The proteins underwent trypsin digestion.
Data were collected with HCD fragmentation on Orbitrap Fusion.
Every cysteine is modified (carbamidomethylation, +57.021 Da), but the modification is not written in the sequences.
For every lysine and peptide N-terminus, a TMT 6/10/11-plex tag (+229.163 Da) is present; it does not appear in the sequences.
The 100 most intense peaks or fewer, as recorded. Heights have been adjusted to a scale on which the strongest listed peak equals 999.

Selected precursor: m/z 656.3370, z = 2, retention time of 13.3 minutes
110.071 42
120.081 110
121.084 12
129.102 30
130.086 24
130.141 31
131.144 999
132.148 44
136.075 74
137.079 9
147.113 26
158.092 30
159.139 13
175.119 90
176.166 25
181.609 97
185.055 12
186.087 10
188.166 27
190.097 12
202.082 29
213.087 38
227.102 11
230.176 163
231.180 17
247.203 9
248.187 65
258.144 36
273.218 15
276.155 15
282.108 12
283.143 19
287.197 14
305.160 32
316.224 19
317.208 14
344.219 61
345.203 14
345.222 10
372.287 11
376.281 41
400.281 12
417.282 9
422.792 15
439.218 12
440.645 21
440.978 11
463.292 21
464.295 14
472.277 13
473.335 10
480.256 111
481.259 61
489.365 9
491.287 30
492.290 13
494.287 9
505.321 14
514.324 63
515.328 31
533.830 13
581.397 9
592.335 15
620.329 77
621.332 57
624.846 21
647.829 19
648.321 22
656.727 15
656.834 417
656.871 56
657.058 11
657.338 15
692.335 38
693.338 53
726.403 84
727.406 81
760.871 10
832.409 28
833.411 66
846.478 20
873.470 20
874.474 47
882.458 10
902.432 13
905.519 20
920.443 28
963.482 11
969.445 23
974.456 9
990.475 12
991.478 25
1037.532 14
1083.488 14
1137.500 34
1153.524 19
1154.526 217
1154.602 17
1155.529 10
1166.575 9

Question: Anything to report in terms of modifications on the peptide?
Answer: No modifications to list.

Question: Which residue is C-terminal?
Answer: Arginine, i.e. R.

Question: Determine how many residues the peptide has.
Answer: Length: 9 residues.

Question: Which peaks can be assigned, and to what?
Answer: 120.081 [Imm-F], 121.084 [Imm-F iso1], 130.141 [tag reporter], 131.144 [tag reporter], 132.148 [tag reporter iso1], 158.092 [y1-NH3], 175.119 [y1], 305.160 [y2-NH3], 316.224 [a1], 344.219 [b1], 345.222 [b1 iso1], 463.292 [a2], 464.295 [a2 iso1], 480.256 [y4], 481.259 [y4 iso1], 491.287 [b2], 492.290 [b2 iso1], 592.335 [a3], 620.329 [b3], 621.332 [b3 iso1], 647.829 [prec-NH3 2+], 692.335 [y6], 832.409 [b5], 902.432 [b6-NH3], 990.475 [b7]

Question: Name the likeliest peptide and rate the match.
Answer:
* NFEPDSAFR, high

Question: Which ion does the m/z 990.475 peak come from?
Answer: m/z 990.475: b7, the first 7 residues (NFEPDSA), charge 1+.

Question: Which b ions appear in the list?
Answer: b1, b2, b3, b5 and b7.

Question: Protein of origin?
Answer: Ribonuclease R (rnr, P21499), residues 762 to 770.

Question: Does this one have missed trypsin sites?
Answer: None were missed.